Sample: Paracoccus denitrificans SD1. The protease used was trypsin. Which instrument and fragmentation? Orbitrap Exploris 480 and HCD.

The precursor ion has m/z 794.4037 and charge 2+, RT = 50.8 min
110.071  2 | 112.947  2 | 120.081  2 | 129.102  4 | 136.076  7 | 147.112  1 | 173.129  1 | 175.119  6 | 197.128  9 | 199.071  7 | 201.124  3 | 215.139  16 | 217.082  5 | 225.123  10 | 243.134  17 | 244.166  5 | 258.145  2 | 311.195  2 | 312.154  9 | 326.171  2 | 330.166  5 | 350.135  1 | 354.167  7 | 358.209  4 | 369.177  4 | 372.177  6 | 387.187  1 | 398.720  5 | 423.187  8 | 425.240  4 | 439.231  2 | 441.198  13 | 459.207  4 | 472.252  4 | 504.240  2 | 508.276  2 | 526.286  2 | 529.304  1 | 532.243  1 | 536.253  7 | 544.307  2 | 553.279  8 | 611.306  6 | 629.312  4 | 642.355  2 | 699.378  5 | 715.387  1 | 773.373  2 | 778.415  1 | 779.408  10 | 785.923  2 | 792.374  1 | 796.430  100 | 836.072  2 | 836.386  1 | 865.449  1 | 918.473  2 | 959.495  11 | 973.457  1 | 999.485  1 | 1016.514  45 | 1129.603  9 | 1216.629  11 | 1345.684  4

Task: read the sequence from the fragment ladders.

With a charge of 2+, the precursor at m/z 794.4037 amounts to 1586.793 Da as a neutral molecule.

Starting from water plus a proton (19.018), the y series reads from the C-terminus:
y1 147.112: +128.094 = K
y2 244.166: +97.054 = P
y3 358.209: +114.043 = N
y4 472.252: +114.043 = N
y6 642.355: +170.103 = possibly A + V, or G + L/I
y7 699.378: +57.023 = G
y8 796.430: +97.052 = P
y9 959.495: +163.065 = Y
y10 1016.514: +57.019 = G
y11 1129.603: +113.089 = L/I
y12 1216.629: +87.026 = S
y13 1345.684: +129.055 = E
Beyond the last y ion, up to the whole peptide (MH+): 242.12 = possibly E + L/I, or N + Q

b-ion ladder, read starting at the N-terminus, from a single proton (1.007):
b2 243.134: +242.127 = possibly E + L/I, or K + N
b3 372.177: +129.043 = E
b4 459.207: +87.030 = S
b6 629.312: +170.105 = possibly A + V, or G + L/I
b7 792.374: +163.062 = Y

Together the steps give [242.127 Da]ESLGYPG[170.103 Da]NNPK, with each open stretch written as its mass. L is written for L/I.

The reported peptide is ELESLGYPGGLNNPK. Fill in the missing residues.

242.127 = EL (calculated 242.127)
170.103 = GL (calculated 170.106)
Peptide mass: 1586.794 Da (calculated).

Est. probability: 0.99
Peak assignments: 147.11 (y1 +K); 244.17 (y2 +P); 358.21 (y3 +N); 472.25 (y4 +N); 642.36 (y6 +GL); 699.38 (y7 +G); 796.43 (y8 +P); 398.72 (y8++); 959.50 (y9 +Y); 1016.51 (y10 +G); 1129.60 (y11 +L); 1216.63 (y12 +S); 1345.68 (y13 +E); 243.13 (b2 +EL); 372.18 (b3 +E); 459.21 (b4 +S); 629.31 (b6 +LG); 792.37 (b7 +Y); 129.10 (y1-H2O); 779.41 (y8-NH3); 999.49 (y10-NH3); 225.12 (b2-H2O); 354.17 (b3-H2O); 441.20 (b4-H2O); 611.31 (b6-H2O); 215.14 (a2); 173.13 (int SL-CO); 199.07 (int ES-H2O); 201.12 (int SL); 217.08 (int ES); 258.15 (int SLG); 312.15 (int LES-H2O); 330.17 (int LES); 387.19 (int ESLG); 439.23 (int LNNP); 136.08 (immonium Y)